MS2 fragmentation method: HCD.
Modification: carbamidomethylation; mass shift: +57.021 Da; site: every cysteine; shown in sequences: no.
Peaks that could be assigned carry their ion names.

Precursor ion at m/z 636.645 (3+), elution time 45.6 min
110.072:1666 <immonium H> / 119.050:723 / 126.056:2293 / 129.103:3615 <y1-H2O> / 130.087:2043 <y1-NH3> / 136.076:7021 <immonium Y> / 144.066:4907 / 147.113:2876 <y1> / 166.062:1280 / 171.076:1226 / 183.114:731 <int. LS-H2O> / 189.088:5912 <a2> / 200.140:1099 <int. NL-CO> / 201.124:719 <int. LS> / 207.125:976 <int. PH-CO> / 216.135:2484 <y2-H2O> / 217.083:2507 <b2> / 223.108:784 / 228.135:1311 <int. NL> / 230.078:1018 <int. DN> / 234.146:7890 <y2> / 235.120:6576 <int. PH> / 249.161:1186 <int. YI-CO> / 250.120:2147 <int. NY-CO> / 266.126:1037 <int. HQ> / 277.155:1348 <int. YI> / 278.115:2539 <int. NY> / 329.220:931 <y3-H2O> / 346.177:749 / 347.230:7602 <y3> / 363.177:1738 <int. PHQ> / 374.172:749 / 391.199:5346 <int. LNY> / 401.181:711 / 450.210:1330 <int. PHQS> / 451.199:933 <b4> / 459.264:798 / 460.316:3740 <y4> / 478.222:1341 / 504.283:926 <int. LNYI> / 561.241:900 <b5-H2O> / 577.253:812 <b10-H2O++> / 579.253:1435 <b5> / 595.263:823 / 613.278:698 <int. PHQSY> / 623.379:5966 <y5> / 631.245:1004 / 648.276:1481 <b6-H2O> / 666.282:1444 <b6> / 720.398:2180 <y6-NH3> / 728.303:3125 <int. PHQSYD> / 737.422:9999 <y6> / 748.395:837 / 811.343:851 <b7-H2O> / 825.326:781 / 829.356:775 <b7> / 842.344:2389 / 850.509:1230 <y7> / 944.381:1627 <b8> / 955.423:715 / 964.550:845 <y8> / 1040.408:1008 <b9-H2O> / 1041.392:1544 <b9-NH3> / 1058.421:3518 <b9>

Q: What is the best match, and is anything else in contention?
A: DTPHQSYDNLNYILSK (prob. 99%)

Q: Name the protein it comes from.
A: 3 beta-hydroxysteroid dehydrogenase/Delta 5-->4-isomerase type 2 (HSD3B2, P26439), residues 258 to 273.